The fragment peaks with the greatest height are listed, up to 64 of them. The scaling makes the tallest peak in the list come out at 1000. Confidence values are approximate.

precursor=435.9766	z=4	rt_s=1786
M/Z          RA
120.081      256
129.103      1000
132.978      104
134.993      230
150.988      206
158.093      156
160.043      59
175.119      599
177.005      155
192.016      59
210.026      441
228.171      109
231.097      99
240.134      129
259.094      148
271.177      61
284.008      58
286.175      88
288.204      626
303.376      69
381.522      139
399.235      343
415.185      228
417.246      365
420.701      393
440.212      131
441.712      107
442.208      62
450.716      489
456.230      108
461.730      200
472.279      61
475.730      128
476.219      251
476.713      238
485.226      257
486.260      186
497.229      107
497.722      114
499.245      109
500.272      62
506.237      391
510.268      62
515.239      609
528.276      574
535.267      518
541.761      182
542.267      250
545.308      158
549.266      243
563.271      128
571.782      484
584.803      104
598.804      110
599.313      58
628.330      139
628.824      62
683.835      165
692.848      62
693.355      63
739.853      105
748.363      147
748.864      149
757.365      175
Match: VKEEIIEAFVQELR with a calcium ion in place of two protons (+37.947 Da) (unlocalised)
Conf.: probable
Close rivals: none close
Organism: Homo sapiens; Neutral mass: 1739.877 Da
Fragment matches: 120.08 is Imm-F, 158.09 is y(1)-NH3, 175.12 is y(1), 228.17 is b(2), 231.10 is EE-CO internal, 259.09 is EE internal, 271.18 is y(2)-NH3, 288.20 is y(2), 399.24 is y(3)-H2O, 417.25 is y(3), 440.21 is b(7) 2+, 475.73 is b(8) 2+, 486.26 is b(4), 500.27 is KEEI internal, 506.24 is y(8)-H2O 2+, 515.24 is y(8) 2+, 528.28 is y(4)-NH3, 545.31 is y(4), 549.27 is b(9) 2+, 563.27 is y(9)-NH3 2+, 571.78 is y(9) 2+, 598.80 is b(10) 2+, 628.33 is y(10) 2+, 683.84 is y(11)-H2O 2+, 692.85 is y(11) 2+, 693.36 is y(11) 2+ isotope, 748.36 is y(12)-H2O 2+, 748.86 is y(12)-H2O 2+ isotope, 757.37 is y(12) 2+

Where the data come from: The biological material was derived from Homo sapiens. Sample details: strain: HEK293; material: immunoprecipitated Myc-VASP gel band; genotype: overexpression of Myc-tagged human VASP; treatment: MG-132; dose: 10 µM; time: 1 h; extract: Myc immunoprecipitation. enzyme=trypsin. MS/MS on Q Exactive HF, fragmentation by HCD.